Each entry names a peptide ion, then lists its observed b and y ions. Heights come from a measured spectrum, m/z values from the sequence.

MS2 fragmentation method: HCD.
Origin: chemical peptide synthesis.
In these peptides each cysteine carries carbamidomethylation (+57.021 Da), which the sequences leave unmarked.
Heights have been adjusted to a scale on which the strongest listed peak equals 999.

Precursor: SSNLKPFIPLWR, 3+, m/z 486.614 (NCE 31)
175.071 42 b2
175.119 70 y1
286.171 309 y4²⁺
289.114 61 b3
361.198 130 y2
402.198 82 b4
464.774 11 y7²⁺
474.282 188 y3
528.821 20 y8²⁺
530.293 22 b5
571.335 999 y4
627.346 18 b6
642.385 10 y10²⁺
684.419 25 y5
685.901 5 y11²⁺
774.414 290 b7
831.488 11 y6
887.499 41 b8
928.540 150 y7
1056.635 4 y8

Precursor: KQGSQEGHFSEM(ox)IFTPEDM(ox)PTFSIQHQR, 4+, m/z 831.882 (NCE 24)
175.119 425 y1
303.178 344 y2
426.702 288 b8²⁺
440.236 259 y3
458.243 172 y7²⁺
557.294 575 y9²⁺
568.295 250 y4
608.273 176 b11²⁺
630.811 246 y10²⁺
658.315 162 b6
681.791 731 b12²⁺
688.325 255 y11²⁺
738.333 994 b13²⁺
768.411 678 y6
801.372 966 y13²⁺
811.867 946 b14²⁺
851.896 498 y14²⁺
852.396 283 b8
862.391 999 b15²⁺
915.480 615 y7
925.431 391 y15²⁺
1016.527 298 y8
1032.952 291 b18²⁺
1113.580 599 y9

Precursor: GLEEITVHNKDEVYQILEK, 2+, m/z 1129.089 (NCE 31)
147.113 287 y1
171.113 465 b2
276.155 398 y2
300.155 373 b3
389.239 964 y3
429.198 898 b4
497.254 61 b9²⁺
502.324 583 y4
542.282 260 b5
618.815 35 b11²⁺
630.382 336 y5
643.330 302 b6
683.336 162 b12²⁺
689.864 40 y11²⁺
732.870 217 b13²⁺
742.398 159 b7
758.394 380 y12²⁺
793.445 516 y6
807.928 200 y13²⁺
814.402 235 b14²⁺
858.452 430 y14²⁺
878.431 801 b15²⁺
879.457 586 b8
892.514 177 y7
914.994 292 y15²⁺
934.973 642 b16²⁺
979.515 194 y16²⁺
991.515 294 b17²⁺
993.500 292 b9
1021.556 231 y8
1044.036 100 y17²⁺
1056.036 268 b18²⁺
1100.578 37 y18²⁺
1121.595 197 b10
1136.583 238 y9
1236.622 241 b11
1264.678 287 y10
1365.664 245 b12
1378.721 527 y11
1464.733 398 b13
1515.780 999 y12
1614.849 252 y13
1627.796 281 b14
1715.896 299 y14
1755.855 229 b15
1828.980 46 y15
1868.939 219 b16

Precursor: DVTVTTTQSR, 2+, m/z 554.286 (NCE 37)
175.119 58 y1
215.103 289 b2
262.151 34 y2
316.150 144 b3
347.180 3 y6²⁺
390.210 41 y3
415.219 3 b4
491.257 116 y4
516.266 4 b5
592.305 260 y5
693.353 999 y6
792.421 291 y7
893.469 384 y8

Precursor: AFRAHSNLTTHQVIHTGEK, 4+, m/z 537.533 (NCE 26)
147.113 313 y1
219.113 112 b2
292.159 206 b5²⁺
335.675 208 b6²⁺
342.687 78 y6²⁺
392.696 102 b7²⁺
412.879 167 b11³⁺
434.225 163 y4
449.238 331 b8²⁺
455.565 999 b12³⁺
488.588 690 b13³⁺
522.274 176 y14³⁺
524.780 204 y9²⁺
526.283 96 b14³⁺
571.283 216 y5
571.969 124 b15³⁺
575.304 142 y10²⁺
583.310 185 b5
618.815 259 b11²⁺
624.659 118 b17³⁺
625.828 417 y11²⁺
643.673 94 y17³⁺
667.673 464 b18³⁺
682.370 267 y12²⁺
682.845 95 b12²⁺
684.367 447 y6
732.379 205 b13²⁺
739.392 295 y13²⁺
782.908 272 y14²⁺
783.436 373 y7
911.495 98 y8

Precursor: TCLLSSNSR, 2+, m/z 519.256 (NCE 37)
175.119 167 y1
262.086 731 b2
262.151 71 y2
375.170 177 b3
376.194 59 y3
463.226 244 y4
550.258 881 y5
663.342 894 y6
776.426 999 y7
936.457 82 y8

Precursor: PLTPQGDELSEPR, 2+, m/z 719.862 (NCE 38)
175.119 293 y1
211.144 999 b2
272.172 936 y2
312.192 245 b3
401.214 38 y3
488.246 129 y4
564.270 192 y10²⁺
601.330 167 y5
730.373 304 y6
845.400 75 y7
902.421 455 y8
1030.480 183 y9
1127.533 908 y10
1228.580 128 y11
1341.664 53 y12

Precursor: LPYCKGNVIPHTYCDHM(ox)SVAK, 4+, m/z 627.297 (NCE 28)
147.113 68 y1
211.144 86 b2
218.150 44 y2
344.676 29 y6²⁺
374.207 16 b3
402.189 18 y7²⁺
404.250 20 y4
417.202 24 b7²⁺
466.737 243 b8²⁺
482.205 47 y8²⁺
487.880 258 y12³⁺
515.262 69 b13³⁺
523.279 136 b9²⁺
525.575 18 y13³⁺
534.238 19 b4
551.286 46 y5
563.736 24 y9²⁺
614.260 100 y10²⁺
615.619 23 y16³⁺
640.334 19 b11²⁺
662.333 21 b5
682.790 91 y11²⁺
688.345 54 y6
711.661 116 y18³⁺
730.657 20 b18³⁺
731.316 999 y12²⁺
766.015 265 y19³⁺
787.359 24 b20³⁺
787.858 40 y13²⁺
798.366 374 y20³⁺
803.372 26 y7
833.397 34 b7
922.925 33 y16²⁺
932.466 196 b8
963.402 37 y8
986.972 26 y17²⁺
1045.550 76 b9
1126.466 27 y9
1227.513 53 y10

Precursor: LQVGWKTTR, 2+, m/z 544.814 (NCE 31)
175.119 55 y1
242.150 687 b2
276.167 29 y2
341.218 57 b3
346.198 22 y5²⁺
374.709 69 y6²⁺
377.214 113 y3
398.240 19 b4
424.243 309 y7²⁺
488.272 146 y8²⁺
505.309 171 y4
584.319 9 b5
691.389 115 y5
748.410 710 y6
813.462 3 b7
847.478 999 y7
975.537 50 y8

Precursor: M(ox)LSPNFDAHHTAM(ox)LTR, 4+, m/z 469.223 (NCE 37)
175.119 558 y1
195.129 15 y3²⁺
261.127 999 b2
268.647 14 y4²⁺
276.167 415 y2
304.165 31 y5²⁺
348.159 477 b3
351.847 41 y9³⁺
389.251 634 y3
423.219 386 y7²⁺
445.212 69 b4
491.748 305 y8²⁺
509.577 41 y13³⁺
515.227 47 b9²⁺
527.267 172 y9²⁺
536.286 330 y4
559.254 122 b5
567.257 39 b15³⁺
576.283 91 y15³⁺
584.780 205 y10²⁺
607.323 288 y5
658.314 122 y11²⁺
706.323 68 b6
708.371 494 y6
715.336 144 y12²⁺
763.862 25 y13²⁺
845.430 429 y7
982.489 27 y8
1168.553 19 y10

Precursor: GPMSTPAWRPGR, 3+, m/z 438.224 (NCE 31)
155.081 362 b2
165.100 21 y3²⁺
175.119 158 y1
286.122 15 b3
329.193 86 y3
420.235 434 y7²⁺
470.759 190 y8²⁺
514.275 858 y9²⁺
579.795 999 y10²⁺
671.374 29 y5
839.464 56 y7

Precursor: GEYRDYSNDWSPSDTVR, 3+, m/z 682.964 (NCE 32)
175.119 77 y1
187.071 19 b2
274.187 21 y2
337.677 285 y6²⁺
375.235 142 y3
381.193 32 y7²⁺
490.262 58 y4
506.236 23 b4
550.718 39 b9²⁺
577.294 220 y5
643.757 22 b10²⁺
674.347 999 y6
687.273 27 b11²⁺
761.379 547 y7
784.326 48 b6
871.358 69 b7
930.911 9 y15²⁺
947.458 106 y8
985.401 65 b8
1062.485 22 y9
1100.428 543 b9
1286.507 32 b10
1373.539 53 b11